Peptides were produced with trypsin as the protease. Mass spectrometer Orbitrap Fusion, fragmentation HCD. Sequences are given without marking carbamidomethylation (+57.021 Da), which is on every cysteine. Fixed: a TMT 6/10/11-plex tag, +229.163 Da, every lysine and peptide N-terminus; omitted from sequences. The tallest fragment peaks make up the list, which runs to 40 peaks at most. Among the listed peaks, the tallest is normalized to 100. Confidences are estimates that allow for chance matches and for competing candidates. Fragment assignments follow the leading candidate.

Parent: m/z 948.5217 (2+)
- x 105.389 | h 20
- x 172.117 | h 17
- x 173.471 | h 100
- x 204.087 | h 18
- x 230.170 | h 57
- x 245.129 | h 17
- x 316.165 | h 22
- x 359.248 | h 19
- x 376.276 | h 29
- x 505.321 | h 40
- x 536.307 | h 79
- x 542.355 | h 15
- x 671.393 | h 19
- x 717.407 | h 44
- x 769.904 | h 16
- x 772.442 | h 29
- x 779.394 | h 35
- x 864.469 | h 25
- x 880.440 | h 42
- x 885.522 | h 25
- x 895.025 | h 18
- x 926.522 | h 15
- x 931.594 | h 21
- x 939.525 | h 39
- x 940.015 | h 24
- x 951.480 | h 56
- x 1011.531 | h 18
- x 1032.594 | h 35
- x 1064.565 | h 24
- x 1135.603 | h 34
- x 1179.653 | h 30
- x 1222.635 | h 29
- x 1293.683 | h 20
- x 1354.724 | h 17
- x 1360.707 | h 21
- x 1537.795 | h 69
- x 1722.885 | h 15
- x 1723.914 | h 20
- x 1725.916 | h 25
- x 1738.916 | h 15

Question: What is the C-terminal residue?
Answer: Lysine, written K.

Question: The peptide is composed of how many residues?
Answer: It contains 13 residues.

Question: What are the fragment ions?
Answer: y1 = 376.28, y2 = 505.32, y4 = 717.41, y5 = 864.47, y6 = 1011.53, y9 = 1354.72, b4 = 542.36, b5 = 671.39, b6 = 772.44, b7 = 885.52, b8 = 1032.59, b9 = 1179.65, y1-NH3 = 359.25, precursor-H2O(2+) = 939.53, precursor-NH3(2+) = 940.02, cleaved tag = 230.17

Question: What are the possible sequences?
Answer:
1. GGVVETLFFPDEK: 90%